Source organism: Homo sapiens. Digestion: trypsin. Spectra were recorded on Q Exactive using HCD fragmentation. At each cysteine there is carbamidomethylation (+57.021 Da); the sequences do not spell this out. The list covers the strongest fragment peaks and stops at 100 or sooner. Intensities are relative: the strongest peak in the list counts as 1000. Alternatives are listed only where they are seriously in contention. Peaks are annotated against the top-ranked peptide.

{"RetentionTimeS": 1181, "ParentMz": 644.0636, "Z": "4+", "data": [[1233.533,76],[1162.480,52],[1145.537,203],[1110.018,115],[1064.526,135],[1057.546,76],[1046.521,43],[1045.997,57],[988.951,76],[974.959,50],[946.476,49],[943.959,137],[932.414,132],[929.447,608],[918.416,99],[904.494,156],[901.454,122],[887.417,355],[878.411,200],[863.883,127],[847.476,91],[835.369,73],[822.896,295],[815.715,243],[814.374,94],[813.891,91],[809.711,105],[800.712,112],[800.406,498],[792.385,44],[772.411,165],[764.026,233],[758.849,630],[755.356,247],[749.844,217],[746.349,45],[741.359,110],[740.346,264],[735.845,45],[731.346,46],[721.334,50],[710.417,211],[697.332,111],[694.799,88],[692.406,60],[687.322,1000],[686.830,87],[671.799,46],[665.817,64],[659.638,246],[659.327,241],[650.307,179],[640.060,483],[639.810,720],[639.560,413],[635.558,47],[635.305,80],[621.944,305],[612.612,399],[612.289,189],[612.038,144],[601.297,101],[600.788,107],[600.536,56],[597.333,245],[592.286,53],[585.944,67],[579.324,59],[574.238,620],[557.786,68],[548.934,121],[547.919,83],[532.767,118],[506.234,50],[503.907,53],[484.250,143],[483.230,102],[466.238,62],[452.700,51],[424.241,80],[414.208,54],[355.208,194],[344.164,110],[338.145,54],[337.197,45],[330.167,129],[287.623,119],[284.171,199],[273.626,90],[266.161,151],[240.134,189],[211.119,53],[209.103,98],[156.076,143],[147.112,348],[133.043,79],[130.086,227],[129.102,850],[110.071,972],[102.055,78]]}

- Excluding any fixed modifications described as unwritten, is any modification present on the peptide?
  No modifications to list.

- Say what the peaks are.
  147.112 is y1, 284.171 is y2, 355.208 is y3, 484.250 is y4, 597.333 is y5, 710.417 is y6, 847.476 is y7, 424.241 is y7++, 904.494 is y8, 1064.526 is y9, 532.767 is y9++, 601.297 is y10++, 665.817 is y11++, 758.849 is y13++, 506.234 is y13+++, 822.896 is y14++, 548.934 is y14+++, 887.417 is y15++, 943.959 is y16++, 414.208 is b4, 574.238 is b5, 287.623 is b5++, 687.322 is b6, 344.164 is b6++, 800.406 is b7, 929.447 is b8, 1057.546 is b9, 557.786 is b10++, 686.830 is b12++, 755.356 is b13++, 503.907 is b13+++, 835.369 is b14++, 863.883 is b15++, 932.414 is b16++, 621.944 is b16+++, 988.951 is b17++, 659.638 is b17+++, 697.332 is b18+++, 1110.018 is b19++, 740.346 is b19+++, 1145.537 is b20++, 764.026 is b20+++, 809.711 is b21+++, 129.102 is y1-H2O, 130.086 is y1-NH3, 266.161 is y2-H2O, 337.197 is y3-H2O, 466.238 is y4-H2O, 579.324 is y5-H2O, 692.406 is y6-H2O, 1046.521 is y9-H2O, 592.286 is y10-H2O++, 721.334 is y12-H2O++, 749.844 is y13-H2O++, 813.891 is y14-H2O++, 878.411 is y15-H2O++, 211.119 is b2-NH3, 746.349 is b13-H2O++, 659.327 is a6, 772.411 is a7, 901.454 is a8, 639.560 is precursor-H2O++++, 639.810 is precursor-NH3++++, 209.103 is AH internal, 338.145 is EAH internal, 102.055 is immonium E, 110.071 is immonium H, 133.043 is immonium C(cam), 640.060 is precursor-NH3++++ iso1

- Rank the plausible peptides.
  ARDACIIEKGEEHCGHLIEAHK, probability 99%